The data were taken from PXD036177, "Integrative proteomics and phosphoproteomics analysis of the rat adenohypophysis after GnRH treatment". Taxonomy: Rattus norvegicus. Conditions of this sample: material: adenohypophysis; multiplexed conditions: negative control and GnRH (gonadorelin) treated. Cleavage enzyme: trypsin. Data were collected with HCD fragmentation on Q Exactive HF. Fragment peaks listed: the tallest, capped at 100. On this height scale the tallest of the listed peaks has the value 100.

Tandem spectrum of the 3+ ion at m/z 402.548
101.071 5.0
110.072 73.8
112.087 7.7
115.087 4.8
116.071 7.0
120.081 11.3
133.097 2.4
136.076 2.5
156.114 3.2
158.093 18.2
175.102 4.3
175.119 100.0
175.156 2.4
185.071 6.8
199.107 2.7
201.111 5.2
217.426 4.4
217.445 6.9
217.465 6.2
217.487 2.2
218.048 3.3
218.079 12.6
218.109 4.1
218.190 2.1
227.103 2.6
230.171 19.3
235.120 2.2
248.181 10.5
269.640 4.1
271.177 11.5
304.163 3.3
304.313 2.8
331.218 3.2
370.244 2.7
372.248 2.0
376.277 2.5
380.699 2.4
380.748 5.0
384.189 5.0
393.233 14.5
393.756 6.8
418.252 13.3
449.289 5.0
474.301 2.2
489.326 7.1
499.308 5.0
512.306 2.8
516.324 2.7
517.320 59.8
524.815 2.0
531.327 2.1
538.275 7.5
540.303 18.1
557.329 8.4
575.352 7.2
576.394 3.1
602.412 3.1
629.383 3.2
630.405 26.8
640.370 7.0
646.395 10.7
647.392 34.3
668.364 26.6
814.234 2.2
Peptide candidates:
- (tmt)-YFQHPER	firm, 99%
Molecular formula: C53[13C]4H81N14[15N]O14
Monoisotopic mass: 1204.6192 Da
Share of listed intensity explained: 51%
Cleavages seen: 6 of 6
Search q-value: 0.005
Residues whose order the peaks leave open: none
Peak assignments:
101.071	imm(Q)
110.072	imm(H)
112.087	imm(R-NH3)
120.081	imm(F)
136.076	imm(Y)
158.093	y1-NH3
175.119	y1
199.107	internal PE-CO
201.111	y3++
227.103	internal PE
230.171	intact tag
235.120	internal HP
269.640	y4++
304.163	y2
384.189	y3-NH3
393.233	b1
512.306	a2
538.275	y4
540.303	b2
640.370	a3
668.364	b3